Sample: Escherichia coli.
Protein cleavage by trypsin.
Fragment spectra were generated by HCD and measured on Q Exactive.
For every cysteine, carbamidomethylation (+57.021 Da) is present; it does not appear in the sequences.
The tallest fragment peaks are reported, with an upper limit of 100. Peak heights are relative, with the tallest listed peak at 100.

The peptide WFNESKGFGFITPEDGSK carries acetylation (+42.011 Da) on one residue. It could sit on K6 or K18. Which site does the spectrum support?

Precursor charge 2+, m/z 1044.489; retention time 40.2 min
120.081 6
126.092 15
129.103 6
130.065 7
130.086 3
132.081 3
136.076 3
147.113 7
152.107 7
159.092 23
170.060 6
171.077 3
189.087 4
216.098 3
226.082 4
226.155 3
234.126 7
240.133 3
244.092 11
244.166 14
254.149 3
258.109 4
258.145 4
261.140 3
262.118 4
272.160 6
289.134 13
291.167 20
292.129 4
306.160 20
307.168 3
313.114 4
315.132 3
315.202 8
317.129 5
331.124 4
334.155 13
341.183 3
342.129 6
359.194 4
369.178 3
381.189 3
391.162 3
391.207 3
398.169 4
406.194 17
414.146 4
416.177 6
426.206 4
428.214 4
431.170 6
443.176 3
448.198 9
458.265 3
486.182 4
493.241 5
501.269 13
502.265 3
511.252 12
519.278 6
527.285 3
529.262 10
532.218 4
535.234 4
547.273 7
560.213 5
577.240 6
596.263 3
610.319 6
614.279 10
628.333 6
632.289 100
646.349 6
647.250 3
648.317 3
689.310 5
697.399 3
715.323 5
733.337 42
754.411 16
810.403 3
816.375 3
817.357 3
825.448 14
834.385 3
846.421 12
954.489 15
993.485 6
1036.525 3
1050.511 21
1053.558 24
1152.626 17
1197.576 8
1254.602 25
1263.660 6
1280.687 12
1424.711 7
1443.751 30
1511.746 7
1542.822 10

Site: K6. Peptide: WFNESK(ac)GFGFITPEDGSK. The fragment evidence, y6+ at 632.289, y7+ at 733.337 and y12+ at 1254.602, agrees with K6 but not with K18.

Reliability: strong, 90%
Fragment assignments: 120.081 -> imm F, 126.092 -> imm K(ac)-NH3, 129.103 -> y1-H2O+, 130.086 -> y1-NH3+, 147.113 -> y1+, 159.092 -> imm W, 216.098 -> internal NE-CO, 226.082 -> internal NE-H2O, 234.126 -> internal FN-CO, 240.133 -> internal SK(ac)-H2O, 244.092 -> internal NE, 258.145 -> internal SK(ac), 262.118 -> internal FN, 291.167 -> y3+, 306.160 -> a2+, 313.114 -> internal NES-H2O, 331.124 -> internal NES, 334.155 -> b2+, 342.129 -> internal PED, 391.162 -> internal FNE, 406.194 -> y4+, 431.170 -> b3-NH3+, 443.176 -> internal TPED, 448.198 -> b3+, 486.182 -> internal PEDGS, 535.234 -> y5+, 560.213 -> b4-NH3+, 577.240 -> b4+, 614.279 -> y6-H2O+, 632.289 -> y6+, 647.250 -> b5-NH3+, 715.323 -> y7-H2O+, 733.337 -> y7+, 816.375 -> b6-H2O+, 817.357 -> b6-NH3+, 834.385 -> b6+, 846.421 -> y8+, 993.485 -> y9+, 1050.511 -> y10+, 1197.576 -> y11+, 1254.602 -> y12+, 1424.711 -> y13+, 1511.746 -> y14+